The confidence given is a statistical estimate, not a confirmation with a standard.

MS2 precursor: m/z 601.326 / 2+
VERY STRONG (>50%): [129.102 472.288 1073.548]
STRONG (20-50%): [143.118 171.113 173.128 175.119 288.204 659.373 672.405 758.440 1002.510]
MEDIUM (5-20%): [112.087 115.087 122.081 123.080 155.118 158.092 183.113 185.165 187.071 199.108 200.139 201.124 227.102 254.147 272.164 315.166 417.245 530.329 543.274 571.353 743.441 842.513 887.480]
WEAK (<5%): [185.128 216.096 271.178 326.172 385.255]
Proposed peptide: KADQ(deam)VELEIR [99%]
Modifications: deamidation on Q4
Elemental formula: C51H88N14O19
Bonds covered: 9 of 9
Measured neutral mass: 1200.637 Da
Residues whose order the peaks leave open: none
Peak identities: 112.087 -> immonium R-NH3 | 158.092 -> y1-NH3+ | 175.119 -> y1+ | 183.113 -> b2-NH3+ | 187.071 -> internal AD | 200.139 -> b2+ | 271.178 -> y2-NH3+ | 288.204 -> y2+ | 315.166 -> b3+ | 417.245 -> y3+ | 530.329 -> y4+ | 543.274 -> b5+ | 659.373 -> y5+ | 758.440 -> y6+ | 887.480 -> y7+ | 1002.510 -> y8+ | 1073.548 -> y9+

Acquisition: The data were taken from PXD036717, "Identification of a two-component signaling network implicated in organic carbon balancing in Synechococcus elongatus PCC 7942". Sample source (organism): Synechococcus elongatus PCC 7942 = FACHB-805. Recorded for this sample: strain: PCC 7942; material: cells; genotype: sucrose export strain (CscB-SPS); extract: streptavidin-enriched biotinylated proteins; comparison: ManS-APEX2 bait versus parent strain without fusion. enzyme=trypsin. The instrument in this experiment was Q Exactive. Multiply charged fragments may be listed at their singly charged m/z, since the data were charge-deconvoluted.